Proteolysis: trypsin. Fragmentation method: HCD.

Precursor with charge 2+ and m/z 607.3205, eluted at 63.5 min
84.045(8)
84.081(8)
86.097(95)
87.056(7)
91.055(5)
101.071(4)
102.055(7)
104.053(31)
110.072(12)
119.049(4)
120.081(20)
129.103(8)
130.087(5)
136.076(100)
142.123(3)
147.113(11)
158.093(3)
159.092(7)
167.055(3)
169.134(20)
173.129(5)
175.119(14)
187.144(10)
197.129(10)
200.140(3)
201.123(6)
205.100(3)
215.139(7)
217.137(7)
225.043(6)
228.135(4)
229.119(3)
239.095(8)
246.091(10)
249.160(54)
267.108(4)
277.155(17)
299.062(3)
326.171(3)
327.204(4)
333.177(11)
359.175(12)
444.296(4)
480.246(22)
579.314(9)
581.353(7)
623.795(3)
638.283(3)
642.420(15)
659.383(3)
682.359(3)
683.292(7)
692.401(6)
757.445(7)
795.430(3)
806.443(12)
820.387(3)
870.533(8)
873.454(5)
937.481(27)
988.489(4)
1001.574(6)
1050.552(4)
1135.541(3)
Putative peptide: YLMNLVFGEK
Posterior probability: 0.99
Chemical formula: C57H88N12O15S; Precursor error: +4.3 ppm; Matched intensity: 67%; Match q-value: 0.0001
Peak annotations: 136.076 (imm(Y)), 86.097 (imm(L/I)), 249.160 (a2), 104.053 (imm(M)), 937.481 (y8), 480.246 (y4), 120.081 (imm(F)), 277.155 (b2), 359.175 (internal LMN), 806.443 (y7), 147.113 (y1), 333.177 (y3), 246.091 (internal MN), 579.314 (y5), 129.103 (y1-H2O), 84.045 (imm(E-H2O)), 84.081 (imm(K-NH3)), 102.055 (imm(E)), 87.056 (imm(N)), 692.401 (y6), 130.087 (y1-NH3), 228.135 (internal NL), 327.204 (internal NLV), 200.140 (internal NL-CO)
Apparently also in the isolation window: EHQELLSMPVEFDYEHGLVR, 4+, precursor 607.80. Ions: 175.119 (y1), 267.108 (b2), 444.296 (y4), 581.353 (y5), 873.454 (y7), 988.489 (y8)